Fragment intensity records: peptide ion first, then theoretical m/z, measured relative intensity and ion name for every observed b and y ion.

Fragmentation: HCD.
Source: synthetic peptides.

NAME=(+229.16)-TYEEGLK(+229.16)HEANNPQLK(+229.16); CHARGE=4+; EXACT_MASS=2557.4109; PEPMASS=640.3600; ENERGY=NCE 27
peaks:
309.2128 (4) = y3++
357.7392 (337) = y4++
376.2757 (141) = y1+
414.7607 (19) = y5++
472.9344 (33) = b8+++
489.3598 (215) = y2+
515.9486 (74) = b9+++
539.6277 (59) = b10+++
577.6420 (81) = b11+++
603.0245 (7) = y12+++
615.6563 (370) = b12+++
617.4184 (70) = y3+
623.3238 (15) = b3+
640.3514 (999) = y9++
648.0072 (74) = b13+++
690.6934 (130) = b14+++
708.8980 (37) = b8++
714.4711 (207) = y4+
728.3881 (44) = b15+++
752.3664 (15) = b4+
773.4193 (30) = b9++
808.9379 (30) = b10++
828.5141 (15) = y5+
865.9594 (111) = b11++
922.9808 (285) = b12++
942.5570 (15) = y6+
1013.5941 (7) = y7+
1035.5365 (4) = b14++

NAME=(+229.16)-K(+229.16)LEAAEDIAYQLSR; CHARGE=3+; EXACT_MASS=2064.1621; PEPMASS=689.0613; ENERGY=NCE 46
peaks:
175.1190 (260) = y1+
262.1510 (70) = y2+
294.2177 (150) = b1++
350.7597 (80) = b2++
375.2350 (60) = y3+
415.2810 (430) = b3++
450.7996 (160) = b4++
486.3181 (130) = b5++
503.2936 (60) = y4+
550.8394 (120) = b6++
587.4281 (60) = b1+
608.3529 (999) = b7++
664.8950 (100) = b8++
666.3569 (70) = y5+
700.4135 (50) = b9++
737.3940 (100) = y6+
829.5547 (40) = b3+
850.4781 (180) = y7+
900.5919 (20) = b4+
965.5051 (50) = y8+
971.6290 (10) = b5+
1094.5476 (20) = y9+
1165.5848 (20) = y10+
1215.6985 (50) = b7+
1236.6219 (30) = y11+
1365.6644 (20) = y12+
1478.7485 (20) = y13+

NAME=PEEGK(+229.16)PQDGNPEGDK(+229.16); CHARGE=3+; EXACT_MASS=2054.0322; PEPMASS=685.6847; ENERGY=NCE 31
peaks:
227.1026 (180) = b2+
356.1452 (70) = b3+
376.2757 (190) = y1+
385.7159 (120) = b5++
387.7134 (500) = y5++
413.1667 (20) = b4+
434.2423 (30) = b6++
491.3027 (50) = y2+
498.2716 (70) = b7++
548.3242 (310) = y3+
555.7851 (250) = b8++
584.2958 (90) = b9++
641.3173 (490) = b10++
643.3147 (310) = y10++
677.3668 (120) = y4+
689.8436 (40) = b11++
754.3649 (90) = b12++
770.4246 (380) = b5+
774.4195 (999) = y5+
840.3892 (30) = b14++
850.4544 (120) = y12++
888.4624 (60) = y6+
914.9757 (130) = y13++
945.4839 (190) = y7+
979.4970 (60) = y14++
995.5359 (20) = b7+
1060.5109 (60) = y8+
1110.5629 (50) = b8+
1167.5844 (40) = b9+
1281.6273 (170) = b10+
1285.6222 (80) = y10+

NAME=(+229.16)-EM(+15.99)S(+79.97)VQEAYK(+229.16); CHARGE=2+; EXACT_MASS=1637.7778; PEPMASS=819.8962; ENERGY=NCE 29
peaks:
359.2128 (90) = b1+
376.2757 (120) = y1+
506.2482 (30) = b2+
539.3391 (80) = y2+
610.3762 (100) = y3+
739.4188 (999) = y4+
867.4774 (90) = y5+
900.3735 (10) = b5+
966.5458 (90) = y6+
1029.4161 (20) = b6+
1100.4532 (10) = b7+
1263.5166 (10) = b8+

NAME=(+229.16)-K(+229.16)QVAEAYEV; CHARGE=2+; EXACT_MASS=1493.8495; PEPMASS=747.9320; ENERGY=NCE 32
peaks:
247.1288 (30) = y2+
410.1922 (30) = y3+
443.2997 (140) = b4++
507.8210 (699) = b5++
543.3396 (999) = b6++
587.4281 (40) = b1+
624.8713 (629) = b7++
689.3926 (869) = b8++
715.4867 (40) = b2+
814.5551 (40) = b3+
885.5922 (50) = b4+
1014.6348 (90) = b5+
1085.6719 (100) = b6+
1248.7352 (30) = b7+

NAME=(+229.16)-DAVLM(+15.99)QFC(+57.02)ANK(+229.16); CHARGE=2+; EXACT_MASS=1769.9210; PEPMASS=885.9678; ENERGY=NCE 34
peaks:
345.1971 (549) = b1+
376.2757 (340) = y1+
416.2343 (699) = b2+
490.3187 (290) = y2+
515.3027 (999) = b3+
561.3558 (250) = y3+
628.3867 (579) = b4+
721.3864 (310) = y4+
775.4221 (80) = b5+
868.4548 (290) = y5+
903.4807 (60) = b6+
996.5134 (180) = y6+
1050.5492 (30) = b7+
1143.5488 (30) = y7+
1256.6329 (40) = y8+
1395.6598 (10) = b10+
1426.7384 (10) = y10+

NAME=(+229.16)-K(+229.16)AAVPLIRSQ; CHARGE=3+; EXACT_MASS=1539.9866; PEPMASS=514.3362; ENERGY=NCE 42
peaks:
147.0764 (60) = y1+
234.1084 (120) = y2+
294.2177 (220) = b1++
329.7362 (420) = b2++
357.2189 (40) = y6++
365.2548 (999) = b3++
390.2096 (60) = y3+
414.7890 (949) = b4++
463.3154 (240) = b5++
503.2936 (110) = y4+
519.8574 (440) = b6++
576.3995 (60) = b7++
587.4281 (50) = b1+
616.3777 (140) = y5+
658.4652 (70) = b2+
713.4304 (579) = y6+
729.5023 (120) = b3+
812.4988 (70) = y7+
828.5707 (110) = b4+
883.5359 (80) = y8+
954.5731 (140) = y9+
1038.7075 (10) = b6+

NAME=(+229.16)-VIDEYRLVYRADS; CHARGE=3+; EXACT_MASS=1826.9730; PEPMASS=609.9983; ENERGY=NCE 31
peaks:
106.0499 (20) = y1+
221.0768 (30) = y2+
329.2386 (50) = b1+
442.3227 (20) = b2+
490.2696 (10) = y8++
503.2820 (100) = b6++
557.3496 (450) = b3+
559.8240 (20) = b7++
571.8013 (999) = y9++
609.3582 (100) = b8++
611.2784 (60) = y5+
636.3226 (589) = y10++
686.3922 (450) = b4+
690.8899 (40) = b9++
693.8361 (10) = y11++
710.3468 (50) = y6+
750.3781 (40) = y12++
823.4308 (70) = y7+

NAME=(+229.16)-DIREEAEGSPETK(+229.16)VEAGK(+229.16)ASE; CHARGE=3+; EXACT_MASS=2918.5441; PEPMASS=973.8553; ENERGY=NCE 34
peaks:
345.1971 (999) = b1+
458.2812 (111) = b2+
608.8040 (111) = b9++
614.3823 (259) = b3+
663.3875 (148) = y4+
688.9111 (148) = y9++
720.4089 (481) = y5+
721.8517 (111) = b11++
739.4349 (629) = y10++
743.4249 (111) = b4+
791.4460 (666) = y6+
852.4826 (481) = y12++
872.4675 (592) = b5+
920.4886 (592) = y7+
924.5094 (481) = y14++
943.5046 (111) = b6+
951.0045 (333) = b13++
1000.5387 (185) = b14++
1019.5571 (370) = y8+
1024.5492 (296) = y16++
1065.0599 (444) = b15++
1072.5472 (259) = b7+
1089.0706 (148) = y17++
1153.5918 (185) = y18++
1216.6007 (222) = b9+

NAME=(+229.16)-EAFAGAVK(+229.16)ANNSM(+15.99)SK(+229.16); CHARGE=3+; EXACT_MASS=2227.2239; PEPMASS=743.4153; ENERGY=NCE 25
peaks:
359.2128 (500) = b1+
376.2757 (500) = y1+
616.8738 (999) = b8++
652.3923 (999) = b9++
677.3817 (500) = y8++
709.4138 (500) = b10++
766.4353 (500) = b11++
790.9452 (999) = y11++
826.4637 (500) = y12++
935.5165 (999) = y14++
996.4982 (500) = y7+

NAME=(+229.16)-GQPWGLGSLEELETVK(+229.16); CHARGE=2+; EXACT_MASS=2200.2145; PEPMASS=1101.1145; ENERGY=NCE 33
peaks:
287.1917 (190) = b1+
376.2757 (659) = y1+
415.2502 (999) = b2+
475.3441 (220) = y2+
512.3030 (60) = b3+
576.3918 (360) = y3+
698.3823 (220) = b4+
705.4344 (150) = y4+
755.4038 (180) = b5+
818.5185 (140) = y5+
868.4879 (250) = b6+
893.9930 (150) = y14++
925.5093 (80) = b7+
947.5611 (110) = y6+
1012.5413 (70) = b8+
1076.6036 (100) = y7+
1125.6254 (60) = b9+
1189.6877 (50) = y8+
1254.6680 (70) = b10+
1276.7197 (40) = y9+
1333.7412 (150) = y10+
1383.7106 (60) = b11+
1446.8253 (10) = y11+
1496.7947 (30) = b12+
1503.8468 (80) = y12+
1625.8373 (30) = b13+
1726.8849 (20) = b14+
1786.9789 (50) = y14+